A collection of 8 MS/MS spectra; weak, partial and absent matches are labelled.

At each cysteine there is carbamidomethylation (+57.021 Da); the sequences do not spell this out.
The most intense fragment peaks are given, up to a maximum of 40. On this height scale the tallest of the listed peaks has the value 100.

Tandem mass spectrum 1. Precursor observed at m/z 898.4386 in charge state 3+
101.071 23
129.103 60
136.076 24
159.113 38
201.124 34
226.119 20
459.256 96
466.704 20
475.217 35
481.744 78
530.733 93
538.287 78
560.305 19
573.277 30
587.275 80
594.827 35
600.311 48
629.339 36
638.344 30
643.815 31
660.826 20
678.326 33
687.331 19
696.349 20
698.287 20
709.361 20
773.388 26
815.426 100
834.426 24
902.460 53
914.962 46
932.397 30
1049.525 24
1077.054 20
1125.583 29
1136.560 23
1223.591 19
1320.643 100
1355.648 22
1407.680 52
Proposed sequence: SVSTRS[Phospho]PHQLLSPSSFSPSATPSQK - less likely; alternatively S[Phospho]VSTRSPHQLLSPSSFSPSATPSQK - less likely; alternatively SVS[Phospho]TRSPHQLLSPSSFSPSATPSQK - less likely; alternatively SVST[Phospho]RSPHQLLSPSSFSPSATPSQK - less likely
Fragment annotation under the best match: 101.071 imm. Q, 129.103 y(1)-H2O, 159.113 a(2), 201.124 int LS, 459.256 y(4), 466.704 b(8)(2+), 481.744 b(9)-H3PO4(2+), 530.733 b(9)(2+), 538.287 b(10)-H3PO4(2+), 560.305 y(5), 587.275 b(10)(2+), 594.827 b(11)-H3PO4(2+), 600.311 b(6)-H3PO4, 638.344 b(12)-H3PO4(2+), 643.815 b(11)(2+), 660.826 y(13)(2+), 678.326 b(12)-H2O(2+), 687.331 b(12)(2+), 698.287 b(6), 815.426 y(8), 834.426 b(8)-H3PO4, 902.460 y(9), 932.397 b(8), 1049.525 y(10), 1136.560 y(11), 1223.591 y(12), 1320.643 y(13), 1355.648 b(12)-H2O, 1407.680 y(14)

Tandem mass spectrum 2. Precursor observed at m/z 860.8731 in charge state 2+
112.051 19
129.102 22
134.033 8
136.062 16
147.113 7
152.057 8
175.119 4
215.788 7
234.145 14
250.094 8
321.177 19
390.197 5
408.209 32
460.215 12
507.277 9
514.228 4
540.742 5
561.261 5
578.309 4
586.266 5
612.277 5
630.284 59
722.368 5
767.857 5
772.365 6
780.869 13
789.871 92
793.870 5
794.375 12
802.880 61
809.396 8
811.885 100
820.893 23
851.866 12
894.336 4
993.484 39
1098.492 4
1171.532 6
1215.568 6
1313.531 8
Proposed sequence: TSRDTS[Phospho]PSSGSAVSSSK - almost certain
Modified residues: phosphorylation on S6
Elemental formula: C63H110N21O33P
Calculated mass: 1719.7313 Da
Fragment annotation: 129.102 y(1)-H2O, 147.113 y(1), 234.145 y(2), 321.177 y(3), 390.197 y(4)-H2O, 408.209 y(4), 460.215 b(4), 507.277 y(5), 561.261 b(5), 578.309 y(6), 630.284 b(6)-H3PO4, 722.368 y(8), 809.396 y(9), 811.885 precursor-H3PO4(2+), 851.866 precursor-H2O(2+), 894.336 b(8)-H2O, 993.484 y(11), 1215.568 b(13)-H3PO4, 1313.531 b(13)

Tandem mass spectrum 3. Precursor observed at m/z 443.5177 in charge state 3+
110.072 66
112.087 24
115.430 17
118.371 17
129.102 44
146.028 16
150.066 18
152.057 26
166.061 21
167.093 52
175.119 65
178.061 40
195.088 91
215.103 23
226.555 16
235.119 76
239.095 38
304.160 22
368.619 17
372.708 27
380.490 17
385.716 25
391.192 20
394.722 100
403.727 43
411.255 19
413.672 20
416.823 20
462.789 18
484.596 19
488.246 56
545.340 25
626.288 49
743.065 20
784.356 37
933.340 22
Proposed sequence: GHPHSASS[Phospho]PSER - more likely than not; alternatively GHPHSAS[Phospho]SPSER - less likely; alternatively GHPHS[Phospho]ASSPSER - less likely
Fragment annotation under the best match: 110.072 imm. H, 112.087 imm. R-NH3, 167.093 a(2), 175.119 y(1), 195.088 b(2), 215.103 b(4)(2+), 304.160 y(2), 391.192 y(3), 488.246 y(4)

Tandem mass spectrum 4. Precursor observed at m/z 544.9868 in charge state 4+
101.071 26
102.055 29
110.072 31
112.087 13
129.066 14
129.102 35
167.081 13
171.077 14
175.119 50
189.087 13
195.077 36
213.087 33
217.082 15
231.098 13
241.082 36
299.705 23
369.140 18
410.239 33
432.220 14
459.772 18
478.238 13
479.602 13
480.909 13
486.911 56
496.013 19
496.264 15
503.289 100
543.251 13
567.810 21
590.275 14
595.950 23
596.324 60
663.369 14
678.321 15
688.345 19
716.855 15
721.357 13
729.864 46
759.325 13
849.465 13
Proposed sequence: no reliable match

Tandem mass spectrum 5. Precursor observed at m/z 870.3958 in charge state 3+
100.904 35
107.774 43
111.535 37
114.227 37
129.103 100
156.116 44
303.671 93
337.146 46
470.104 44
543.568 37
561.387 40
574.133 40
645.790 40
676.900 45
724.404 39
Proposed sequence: not identified

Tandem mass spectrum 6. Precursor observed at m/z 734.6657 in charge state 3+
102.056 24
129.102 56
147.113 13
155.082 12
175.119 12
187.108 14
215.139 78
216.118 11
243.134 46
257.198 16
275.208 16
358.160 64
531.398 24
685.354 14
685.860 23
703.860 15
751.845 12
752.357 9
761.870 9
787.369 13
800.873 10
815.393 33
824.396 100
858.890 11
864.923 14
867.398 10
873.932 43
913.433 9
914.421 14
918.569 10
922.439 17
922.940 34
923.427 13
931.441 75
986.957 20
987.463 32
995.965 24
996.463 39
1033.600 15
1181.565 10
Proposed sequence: none found

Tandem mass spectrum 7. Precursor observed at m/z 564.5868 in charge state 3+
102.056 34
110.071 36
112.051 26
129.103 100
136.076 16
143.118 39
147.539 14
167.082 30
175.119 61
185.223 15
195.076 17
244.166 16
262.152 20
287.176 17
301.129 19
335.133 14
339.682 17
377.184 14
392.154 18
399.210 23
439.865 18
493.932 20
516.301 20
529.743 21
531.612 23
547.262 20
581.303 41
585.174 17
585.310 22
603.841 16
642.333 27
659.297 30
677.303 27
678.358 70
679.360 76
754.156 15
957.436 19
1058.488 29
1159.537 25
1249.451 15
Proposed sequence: unknown

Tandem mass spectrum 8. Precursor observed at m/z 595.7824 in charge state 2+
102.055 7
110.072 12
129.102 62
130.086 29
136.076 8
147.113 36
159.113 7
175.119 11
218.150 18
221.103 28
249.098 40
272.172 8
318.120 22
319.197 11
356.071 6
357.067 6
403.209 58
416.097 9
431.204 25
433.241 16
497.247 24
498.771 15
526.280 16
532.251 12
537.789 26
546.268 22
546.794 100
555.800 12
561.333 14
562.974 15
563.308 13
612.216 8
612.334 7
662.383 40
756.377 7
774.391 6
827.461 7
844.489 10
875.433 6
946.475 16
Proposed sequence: unidentified

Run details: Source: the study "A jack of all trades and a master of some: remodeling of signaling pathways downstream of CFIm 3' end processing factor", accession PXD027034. Species of origin: Homo sapiens. Instrument of acquisition: Q Exactive HF.